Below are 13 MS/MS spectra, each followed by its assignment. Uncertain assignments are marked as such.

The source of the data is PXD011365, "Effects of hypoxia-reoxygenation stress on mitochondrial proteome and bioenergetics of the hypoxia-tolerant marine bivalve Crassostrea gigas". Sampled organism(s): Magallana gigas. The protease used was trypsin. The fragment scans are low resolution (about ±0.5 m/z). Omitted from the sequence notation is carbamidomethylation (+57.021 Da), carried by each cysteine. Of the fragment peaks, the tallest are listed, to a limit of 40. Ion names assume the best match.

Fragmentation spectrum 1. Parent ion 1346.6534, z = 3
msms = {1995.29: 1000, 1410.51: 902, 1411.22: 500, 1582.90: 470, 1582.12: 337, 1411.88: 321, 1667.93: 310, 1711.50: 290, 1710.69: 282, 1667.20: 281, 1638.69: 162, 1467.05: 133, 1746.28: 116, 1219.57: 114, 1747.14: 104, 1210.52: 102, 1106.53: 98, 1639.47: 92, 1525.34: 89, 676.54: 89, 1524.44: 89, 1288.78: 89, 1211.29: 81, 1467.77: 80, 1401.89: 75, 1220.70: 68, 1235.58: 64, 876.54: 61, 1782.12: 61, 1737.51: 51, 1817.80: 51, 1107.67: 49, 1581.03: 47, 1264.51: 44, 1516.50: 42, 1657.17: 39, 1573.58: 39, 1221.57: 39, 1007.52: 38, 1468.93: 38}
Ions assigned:
* 676.54 = y6
* 1007.52 = y9 +ESD
* 1235.58 = y11 +EV
* 1210.52 = y21++
* 1410.51 = y25++
* 1524.44 = y27++ +DI
* 1582.12 = y28++ +D
* 1638.69 = y29++ +I
* 1667.20 = y30++ +G
* 1746.28 = y32++ +AS
* 876.54 = b9
* 1219.57 = b12 +DDI
* 1516.50 = b28++
* 1581.03 = b29++ +E
* 1106.53 = b11 or y10
* 1467.05 = y26++ or b27++
* 1710.69 = y31++ or b32++
* 1220.70 = b12 isotope
Best candidate: AFEEAASGIDDIPFGVTSEADLFKEYEVESDGIVLFK
How sure: probable, 90%
Mods: none
Elemental formula: C184H273N39O63
Precursor error: +0.7 ppm
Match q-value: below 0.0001

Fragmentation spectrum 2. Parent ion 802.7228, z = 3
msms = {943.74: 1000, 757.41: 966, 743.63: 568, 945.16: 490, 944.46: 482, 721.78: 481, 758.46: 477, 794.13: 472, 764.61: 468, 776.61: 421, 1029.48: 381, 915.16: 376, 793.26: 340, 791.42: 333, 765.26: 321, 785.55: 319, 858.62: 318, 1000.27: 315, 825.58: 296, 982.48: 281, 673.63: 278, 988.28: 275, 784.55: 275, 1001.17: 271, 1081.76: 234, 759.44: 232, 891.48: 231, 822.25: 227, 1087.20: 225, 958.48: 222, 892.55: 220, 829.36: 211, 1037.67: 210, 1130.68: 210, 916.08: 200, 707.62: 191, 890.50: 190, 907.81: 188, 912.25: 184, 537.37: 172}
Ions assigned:
* 891.48 = y7
* 825.58 = y13++
* 673.63 = y16+++ +RVI
* 764.61 = y19+++ +ASD
* 757.41 = b7
* 982.48 = b9 +PQ
* 1037.67 = b17++
* 1087.20 = b18++ +V
* 1130.68 = b19++ +S
Best candidate: DASDRVIPQFEEQWDKEVSK
How sure: probable, 90%
Mods: none
Elemental formula: C105H160N28O37
Precursor error: -1.4 ppm
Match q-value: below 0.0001

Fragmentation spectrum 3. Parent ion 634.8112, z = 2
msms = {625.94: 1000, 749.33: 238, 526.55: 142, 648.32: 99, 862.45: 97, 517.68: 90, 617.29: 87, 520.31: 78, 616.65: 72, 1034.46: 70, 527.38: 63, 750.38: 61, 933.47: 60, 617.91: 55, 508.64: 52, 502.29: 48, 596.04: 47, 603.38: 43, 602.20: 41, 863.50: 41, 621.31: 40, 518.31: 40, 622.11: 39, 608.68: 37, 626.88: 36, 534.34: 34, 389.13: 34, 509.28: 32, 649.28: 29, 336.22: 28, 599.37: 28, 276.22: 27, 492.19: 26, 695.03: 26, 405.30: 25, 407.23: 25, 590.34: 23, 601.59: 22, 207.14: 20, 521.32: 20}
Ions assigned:
* 276.22 = y2 +TR
* 405.30 = y3 +E
* 534.34 = y4 +E
* 648.32 = y5 +N
* 749.33 = y6 +T
* 862.45 = y7 +L
* 933.47 = y8 +A
* 1034.46 = y9 +T
* 517.68 = y9++
* 599.37 = y10++ +Y
* 336.22 = b3 +AYT
* 407.23 = b4 +A
* 520.31 = b5 +L
* 621.31 = b6 +T
* 389.13 = b4-H2O
* 502.29 = b5-H2O
* 603.38 = b6-H2O
* 207.14 = a2
* 625.94 = precursor-H2O++
* 521.32 = b5 isotope
* 649.28 = y5 isotope
* 750.38 = y6 isotope
* 863.50 = y7 isotope
Best candidate: AYTALTNEETR
How sure: secure, 99%
Mods: none
Elemental formula: C53H85N15O21
Precursor error: +2.7 ppm
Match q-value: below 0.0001

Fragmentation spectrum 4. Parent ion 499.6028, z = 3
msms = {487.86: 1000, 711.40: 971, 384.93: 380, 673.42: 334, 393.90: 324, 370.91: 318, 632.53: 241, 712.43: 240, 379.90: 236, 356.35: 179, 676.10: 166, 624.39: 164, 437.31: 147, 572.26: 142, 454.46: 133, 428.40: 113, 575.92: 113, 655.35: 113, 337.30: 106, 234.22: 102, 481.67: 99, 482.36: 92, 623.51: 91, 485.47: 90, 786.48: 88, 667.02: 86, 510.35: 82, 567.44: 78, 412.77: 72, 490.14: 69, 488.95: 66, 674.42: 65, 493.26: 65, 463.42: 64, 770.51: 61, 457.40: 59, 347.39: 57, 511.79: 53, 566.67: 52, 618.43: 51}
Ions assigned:
* 234.22 = y2 +SK
* 347.39 = y3 +L
* 510.35 = y4 +Y
* 624.39 = y5 +N
* 711.40 = y6 +S
* 356.35 = y6++
* 412.77 = y7++ +L
* 463.42 = y8++ +T
* 457.40 = b5
* 572.26 = b6 +D
* 673.42 = b7 +T
* 337.30 = b7++
* 786.48 = b8 +L
* 393.90 = b8++
* 437.31 = b9++ +S
* 575.92 = b11++ +NY
* 632.53 = b12++ +L
* 493.26 = y4-NH3
* 454.46 = y8-H2O++
* 511.79 = y9-H2O++
* 655.35 = b7-H2O
* 384.93 = b8-H2O++
* 428.40 = b9-H2O++
* 485.47 = b10-H2O++
* 623.51 = b12-H2O++
* 667.02 = b13-H2O++
* 676.10 = b13++ or y13-H2O++
* 674.42 = b7 isotope
* 712.43 = y6 isotope
Best candidate: KGSALDTLSNYLSK
How sure: secure, 99%
Mods: none
Elemental formula: C65H109N17O23
Precursor error: -1.1 ppm
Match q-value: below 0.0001

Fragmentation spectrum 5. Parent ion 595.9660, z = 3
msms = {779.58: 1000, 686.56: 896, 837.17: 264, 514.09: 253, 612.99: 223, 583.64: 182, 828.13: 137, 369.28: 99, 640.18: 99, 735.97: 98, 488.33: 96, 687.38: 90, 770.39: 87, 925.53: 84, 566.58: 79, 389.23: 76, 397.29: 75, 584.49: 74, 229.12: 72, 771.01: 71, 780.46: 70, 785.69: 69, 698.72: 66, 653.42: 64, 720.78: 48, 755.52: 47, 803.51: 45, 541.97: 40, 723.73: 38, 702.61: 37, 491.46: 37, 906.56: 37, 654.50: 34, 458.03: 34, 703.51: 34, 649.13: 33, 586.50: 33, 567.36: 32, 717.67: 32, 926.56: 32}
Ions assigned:
* 612.99 = y11++
* 686.56 = y12++ +F
* 735.97 = y13++ +V
* 779.58 = y14++ +S
* 837.17 = y15++ +D
* 229.12 = b2 +ID
* 770.39 = y14-H2O++
* 514.09 = y14-H2O+++
* 828.13 = y15-H2O++
* 397.29 = b4-H2O
Best candidate: IDSVFGTMADFDALRK
How sure: probable, 90%
Mods: none
Elemental formula: C79H124N20O25S
Precursor error: -0.3 ppm
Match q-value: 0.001

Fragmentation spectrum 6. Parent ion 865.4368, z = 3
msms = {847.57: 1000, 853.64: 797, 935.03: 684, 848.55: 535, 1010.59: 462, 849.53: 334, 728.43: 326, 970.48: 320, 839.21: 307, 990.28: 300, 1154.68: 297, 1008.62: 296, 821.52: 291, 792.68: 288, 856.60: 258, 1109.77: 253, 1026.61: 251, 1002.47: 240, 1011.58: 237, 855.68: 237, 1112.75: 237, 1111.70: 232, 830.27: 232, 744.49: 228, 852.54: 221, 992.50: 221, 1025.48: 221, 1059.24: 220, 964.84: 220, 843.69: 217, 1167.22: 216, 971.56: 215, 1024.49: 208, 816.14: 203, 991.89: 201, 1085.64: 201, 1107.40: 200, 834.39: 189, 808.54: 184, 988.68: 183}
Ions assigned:
* 847.57 = y7
* 1010.59 = y8 +Y
* 1111.70 = y9 +T
* 744.49 = y12++ +TQF
* 843.69 = y14++ +VV
* 1059.24 = y18++
* 1008.62 = b10
* 1167.22 = b21++
* 848.55 = y7 isotope
* 1011.58 = y8 isotope
Best candidate: AYTAAACSLVVTQFTYPFELVSR
How sure: probable, 90%
Mods: only the fixed ones
Elemental formula: C119H180N28O35S
Precursor error: -0.0 ppm
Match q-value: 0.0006

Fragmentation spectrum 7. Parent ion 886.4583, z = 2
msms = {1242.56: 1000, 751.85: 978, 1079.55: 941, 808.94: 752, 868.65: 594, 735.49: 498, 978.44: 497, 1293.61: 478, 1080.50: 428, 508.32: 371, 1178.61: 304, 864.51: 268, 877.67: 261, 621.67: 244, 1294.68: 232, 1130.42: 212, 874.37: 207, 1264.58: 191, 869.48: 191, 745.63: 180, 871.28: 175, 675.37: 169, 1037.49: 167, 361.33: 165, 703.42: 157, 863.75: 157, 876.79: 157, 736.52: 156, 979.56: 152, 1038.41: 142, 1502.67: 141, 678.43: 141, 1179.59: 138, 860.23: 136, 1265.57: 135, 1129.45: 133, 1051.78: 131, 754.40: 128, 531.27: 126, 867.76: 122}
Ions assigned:
* 361.33 = y3 +TIK
* 508.32 = y4 +F
* 678.43 = y6 +GI
* 735.49 = y7 +G
* 864.51 = y8 +E
* 978.44 = y9 +N
* 1079.55 = y10 +T
* 1178.61 = y11 +V
* 1293.61 = y12 +D
* 754.40 = y14++ +TL
* 1037.49 = b9
* 1264.58 = b12 +GGI
* 531.27 = y10-H2O++
* 745.63 = y14-H2O++
* 675.37 = b6-H2O
* 877.67 = precursor-H2O++
* 736.52 = y7 isotope
* 979.56 = y9 isotope
* 1080.50 = y10 isotope
* 1179.59 = y11 isotope
* 1265.57 = b12 isotope
* 1294.68 = y12 isotope
Best candidate: YTTLDVTNEGGIFTIK
How sure: secure, 99%
Mods: none
Elemental formula: C80H126N18O27
Precursor error: -1.1 ppm
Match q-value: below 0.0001

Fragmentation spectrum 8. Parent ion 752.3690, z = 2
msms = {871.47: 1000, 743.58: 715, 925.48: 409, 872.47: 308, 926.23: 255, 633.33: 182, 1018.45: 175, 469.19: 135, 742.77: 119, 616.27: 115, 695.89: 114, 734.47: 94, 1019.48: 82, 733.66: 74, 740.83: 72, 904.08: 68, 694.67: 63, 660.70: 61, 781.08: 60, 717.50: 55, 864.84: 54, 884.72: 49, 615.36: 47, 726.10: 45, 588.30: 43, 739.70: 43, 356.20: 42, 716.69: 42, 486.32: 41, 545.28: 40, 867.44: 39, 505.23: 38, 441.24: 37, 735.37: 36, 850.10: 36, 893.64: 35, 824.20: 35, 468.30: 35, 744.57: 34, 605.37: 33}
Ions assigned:
* 545.28 = y5
* 717.50 = y7 +GD
* 871.47 = y9 +PG
* 1018.45 = y10 +F
* 486.32 = b4
* 633.33 = b5 +F
* 356.20 = b3-NH3
* 468.30 = b4-H2O
* 469.19 = b4-NH3
* 615.36 = b5-H2O
* 616.27 = b5-NH3
* 605.37 = a5
* 743.58 = precursor-H2O++
* 872.47 = y9 isotope
* 1019.48 = y10 isotope
Best candidate: QDELFPGGDLGDLK
How sure: probable, 90%
Mods: none
Elemental formula: C66H102N16O24
Precursor error: -1.2 ppm
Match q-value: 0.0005

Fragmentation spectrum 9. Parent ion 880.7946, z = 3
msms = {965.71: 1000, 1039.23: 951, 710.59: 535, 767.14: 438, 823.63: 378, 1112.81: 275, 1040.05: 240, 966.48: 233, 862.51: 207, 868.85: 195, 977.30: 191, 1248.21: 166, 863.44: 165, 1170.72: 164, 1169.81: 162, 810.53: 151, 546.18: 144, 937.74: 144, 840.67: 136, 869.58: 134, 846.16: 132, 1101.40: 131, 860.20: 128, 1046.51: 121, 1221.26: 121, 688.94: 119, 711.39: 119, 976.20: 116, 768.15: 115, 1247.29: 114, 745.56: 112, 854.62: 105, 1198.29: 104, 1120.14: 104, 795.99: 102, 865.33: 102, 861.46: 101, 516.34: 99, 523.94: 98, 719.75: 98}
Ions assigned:
* 1046.51 = y9
* 523.94 = y9++
* 710.59 = y12++ +PYI
* 767.14 = y13++ +L
* 823.63 = y14++ +L
* 965.71 = y17++ +GNL
* 1039.23 = y18++ +F
* 1112.81 = y19++ +F
* 546.18 = b5-H2O
* 865.33 = b8-NH3
Best candidate: EATDFFGNLLLPYIPDMLKFPAK
How sure: probable, 90%
Mods: none
Elemental formula: C127H190N26O33S
Precursor error: -3.4 ppm
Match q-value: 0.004

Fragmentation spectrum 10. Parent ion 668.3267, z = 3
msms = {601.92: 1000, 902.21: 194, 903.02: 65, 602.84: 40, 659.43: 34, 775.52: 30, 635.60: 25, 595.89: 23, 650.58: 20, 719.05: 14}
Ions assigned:
* 775.52 = y12++
* 902.21 = y15++ +PGV
* 601.92 = y15+++
* 635.60 = y16+++ +T
* 659.43 = y10-H2O++
Best candidate: VTPGVLTQEQCKTECPR
How sure: uncertain, 60%

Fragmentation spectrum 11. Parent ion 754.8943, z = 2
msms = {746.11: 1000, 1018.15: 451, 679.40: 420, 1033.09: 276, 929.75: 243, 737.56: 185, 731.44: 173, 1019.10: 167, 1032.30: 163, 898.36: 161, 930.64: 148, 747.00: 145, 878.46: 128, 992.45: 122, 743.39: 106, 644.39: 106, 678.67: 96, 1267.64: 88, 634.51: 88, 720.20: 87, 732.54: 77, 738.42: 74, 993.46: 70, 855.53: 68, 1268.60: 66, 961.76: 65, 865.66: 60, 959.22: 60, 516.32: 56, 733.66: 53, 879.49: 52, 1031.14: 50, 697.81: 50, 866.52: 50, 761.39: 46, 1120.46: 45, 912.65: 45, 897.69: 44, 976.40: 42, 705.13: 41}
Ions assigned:
* 516.32 = y4
* 644.39 = y6 +GA
* 731.44 = y7 +S
* 878.46 = y8 +F
* 992.45 = y9 +N
* 1120.46 = y10 +Q
* 1267.64 = y11 +F
* 634.51 = y11++
* 993.46 = b9
* 761.39 = b6-NH3
* 976.40 = b9-NH3
* 746.11 = precursor-H2O++
* 732.54 = y7 isotope
* 879.49 = y8 isotope
* 1268.60 = y11 isotope
Best candidate: QIFQNFSGADLLR
How sure: secure, 99%
Mods: none
Elemental formula: C68H105N19O20
Precursor error: -2.8 ppm
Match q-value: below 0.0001

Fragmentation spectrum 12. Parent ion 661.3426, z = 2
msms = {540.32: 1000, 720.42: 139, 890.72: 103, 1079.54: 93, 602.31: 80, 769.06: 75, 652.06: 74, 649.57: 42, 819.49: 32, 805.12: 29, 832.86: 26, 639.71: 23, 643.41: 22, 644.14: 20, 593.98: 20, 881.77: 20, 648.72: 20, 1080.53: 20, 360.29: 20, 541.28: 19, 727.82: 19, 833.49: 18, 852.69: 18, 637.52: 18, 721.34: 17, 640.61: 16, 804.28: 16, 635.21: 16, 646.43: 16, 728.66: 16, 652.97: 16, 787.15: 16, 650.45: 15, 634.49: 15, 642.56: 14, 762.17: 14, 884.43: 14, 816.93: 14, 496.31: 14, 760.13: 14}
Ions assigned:
* 720.42 = y6
* 819.49 = y7 +V
* 1079.54 = y9 +PY
* 540.32 = y9++
* 602.31 = b5
* 721.34 = y6 isotope
* 1080.53 = y9 isotope
Best candidate: IEPYVPDFSVR
How sure: probable, 85%
Mods: none
Elemental formula: C62H92N14O18
Precursor error: -0.6 ppm
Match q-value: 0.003

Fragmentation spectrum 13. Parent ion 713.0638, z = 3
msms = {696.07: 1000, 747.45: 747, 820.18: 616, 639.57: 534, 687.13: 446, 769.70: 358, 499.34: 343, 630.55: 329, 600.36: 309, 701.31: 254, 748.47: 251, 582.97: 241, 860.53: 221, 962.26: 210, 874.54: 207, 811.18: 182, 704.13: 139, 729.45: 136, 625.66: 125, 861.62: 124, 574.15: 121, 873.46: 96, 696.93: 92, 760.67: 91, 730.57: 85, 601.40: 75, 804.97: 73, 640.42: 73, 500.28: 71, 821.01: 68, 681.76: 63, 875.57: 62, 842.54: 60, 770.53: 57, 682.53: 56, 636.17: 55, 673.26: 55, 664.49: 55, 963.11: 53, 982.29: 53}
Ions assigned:
* 499.34 = y4
* 600.36 = y5 +T
* 747.45 = y6 +F
* 860.53 = y7 +L
* 962.26 = y17++
* 582.97 = b11++
* 639.57 = b12++ +L
* 696.07 = b13++ +L
* 769.70 = b14++ +F
* 820.18 = b15++ +T
* 982.29 = b18++ +PVQ
* 729.45 = y6-H2O
* 842.54 = y7-H2O
* 630.55 = b12-H2O++
* 687.13 = b13-H2O++
* 760.67 = b14-H2O++
* 811.18 = b15-H2O++
* 500.28 = y4 isotope
* 601.40 = y5 isotope
* 748.47 = y6 isotope
* 861.62 = y7 isotope
Best candidate: LTLGGQHSLQELLFTPVQR
How sure: probable, 90%
Mods: none
Elemental formula: C96H157N27O28
Precursor error: +0.2 ppm
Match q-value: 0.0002